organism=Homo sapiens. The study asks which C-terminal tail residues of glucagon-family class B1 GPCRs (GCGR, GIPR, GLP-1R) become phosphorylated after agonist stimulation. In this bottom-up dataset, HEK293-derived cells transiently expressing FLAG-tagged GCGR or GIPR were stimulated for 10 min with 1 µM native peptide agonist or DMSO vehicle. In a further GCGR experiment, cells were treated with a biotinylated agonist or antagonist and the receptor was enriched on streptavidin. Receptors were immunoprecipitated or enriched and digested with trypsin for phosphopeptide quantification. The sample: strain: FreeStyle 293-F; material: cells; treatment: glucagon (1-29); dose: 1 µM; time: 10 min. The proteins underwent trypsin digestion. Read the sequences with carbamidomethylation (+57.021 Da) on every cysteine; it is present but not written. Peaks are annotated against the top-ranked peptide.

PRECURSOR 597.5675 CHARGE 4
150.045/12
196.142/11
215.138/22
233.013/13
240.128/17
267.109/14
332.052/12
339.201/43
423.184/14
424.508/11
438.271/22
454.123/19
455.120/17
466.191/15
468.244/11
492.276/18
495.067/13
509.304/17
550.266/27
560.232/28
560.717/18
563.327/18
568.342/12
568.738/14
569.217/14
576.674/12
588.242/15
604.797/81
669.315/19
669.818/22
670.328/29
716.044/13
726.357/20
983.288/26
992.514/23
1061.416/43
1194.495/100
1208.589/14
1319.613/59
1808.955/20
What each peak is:
a2: 215.138
internal LPQ: 339.201
internal PQLV: 438.271
b4: 468.244
internal PQLVA: 509.304
y4: 550.266
y10(2+): 604.797
y11(2+): 669.315
y11(2+) iso1: 669.818
y8: 992.514
y10: 1208.589
y11-18: 1319.613
Putative peptide: ELPQLVASVIESESEILHHEK
Estimated probability: 90%
Mods: none
Formula: C105H171N27O36
Theoretical neutral mass: 2386.2380 Da
Cleavages seen: 5 of 20
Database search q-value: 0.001
Protein: E3 ubiquitin-protein ligase UBR4 (UBR4, Q5T4S7)
Protein positions: 48-68
Taxon: Homo sapiens
Order not shown by the fragments: E1-Q4, L5-I10, S12-E13, S14-L17, H18-K21